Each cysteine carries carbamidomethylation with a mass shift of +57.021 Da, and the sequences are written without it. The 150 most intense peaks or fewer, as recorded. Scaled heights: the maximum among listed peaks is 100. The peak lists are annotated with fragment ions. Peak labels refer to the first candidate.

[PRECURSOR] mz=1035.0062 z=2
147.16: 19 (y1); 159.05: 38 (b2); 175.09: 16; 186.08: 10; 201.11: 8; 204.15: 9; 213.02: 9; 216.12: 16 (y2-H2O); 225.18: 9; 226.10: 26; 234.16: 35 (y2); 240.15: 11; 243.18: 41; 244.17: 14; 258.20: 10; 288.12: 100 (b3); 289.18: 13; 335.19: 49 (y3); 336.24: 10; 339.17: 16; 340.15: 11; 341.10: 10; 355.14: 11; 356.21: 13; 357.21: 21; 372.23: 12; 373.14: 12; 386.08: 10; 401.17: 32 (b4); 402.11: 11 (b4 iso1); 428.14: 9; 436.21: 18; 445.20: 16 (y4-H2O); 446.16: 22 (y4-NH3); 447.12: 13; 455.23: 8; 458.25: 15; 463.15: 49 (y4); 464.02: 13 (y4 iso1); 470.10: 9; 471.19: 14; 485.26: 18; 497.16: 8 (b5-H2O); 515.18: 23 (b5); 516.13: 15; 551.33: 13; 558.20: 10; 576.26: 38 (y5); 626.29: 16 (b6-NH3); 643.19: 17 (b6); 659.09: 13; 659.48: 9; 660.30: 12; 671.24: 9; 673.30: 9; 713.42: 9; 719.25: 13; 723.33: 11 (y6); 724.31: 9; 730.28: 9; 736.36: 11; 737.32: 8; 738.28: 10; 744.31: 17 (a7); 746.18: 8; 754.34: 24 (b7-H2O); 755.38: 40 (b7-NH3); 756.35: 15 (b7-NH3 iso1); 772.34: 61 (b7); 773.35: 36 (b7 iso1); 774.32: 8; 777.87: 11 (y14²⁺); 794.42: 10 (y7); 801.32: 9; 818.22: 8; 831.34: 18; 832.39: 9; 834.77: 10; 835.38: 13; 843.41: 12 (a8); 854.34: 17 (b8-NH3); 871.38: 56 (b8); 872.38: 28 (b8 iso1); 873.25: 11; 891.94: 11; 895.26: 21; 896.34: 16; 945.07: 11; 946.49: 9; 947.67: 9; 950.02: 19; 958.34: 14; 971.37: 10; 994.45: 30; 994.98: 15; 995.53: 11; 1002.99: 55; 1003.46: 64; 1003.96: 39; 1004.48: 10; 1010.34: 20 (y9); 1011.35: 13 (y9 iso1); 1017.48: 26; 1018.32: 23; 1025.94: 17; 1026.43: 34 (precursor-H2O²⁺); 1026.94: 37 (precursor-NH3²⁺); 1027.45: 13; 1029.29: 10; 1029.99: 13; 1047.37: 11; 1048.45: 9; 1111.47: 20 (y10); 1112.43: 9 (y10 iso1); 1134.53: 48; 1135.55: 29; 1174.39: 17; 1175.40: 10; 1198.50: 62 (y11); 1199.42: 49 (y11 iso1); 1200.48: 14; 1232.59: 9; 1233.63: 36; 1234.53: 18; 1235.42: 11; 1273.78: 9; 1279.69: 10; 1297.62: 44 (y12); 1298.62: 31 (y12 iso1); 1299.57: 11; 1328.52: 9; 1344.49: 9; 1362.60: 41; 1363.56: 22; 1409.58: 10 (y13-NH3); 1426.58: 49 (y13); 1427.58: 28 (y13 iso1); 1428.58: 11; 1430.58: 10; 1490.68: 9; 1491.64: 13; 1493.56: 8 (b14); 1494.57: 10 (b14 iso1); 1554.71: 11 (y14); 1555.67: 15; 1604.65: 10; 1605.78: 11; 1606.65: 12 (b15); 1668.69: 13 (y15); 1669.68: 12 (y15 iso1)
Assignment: SAELNKEVSTN[Deamidated]TAM[Oxidation]IQTSK
Match probability: 95%
Next best: -
Mods: deamidation on N11 and oxidation on M14
Elemental formula: C84H145N23O35S
Calculated monoisotopic mass: 2067.9994 Da
Explained intensity: 46%
Backbone bonds with an ion: 16 of 18
Source protein: Keratin, type I cytoskeletal 13 (KRT13, P13646)
Protein positions: 300-318
Organism: Homo sapiens
Neutral mass: 2067.998 Da
Stretches of unproven order: S1-A2, N11-T12

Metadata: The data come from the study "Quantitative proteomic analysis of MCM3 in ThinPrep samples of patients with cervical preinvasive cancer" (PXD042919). Organism(s): Homo sapiens. enzyme=trypsin. The fragment scans are low resolution (about ±0.5 m/z).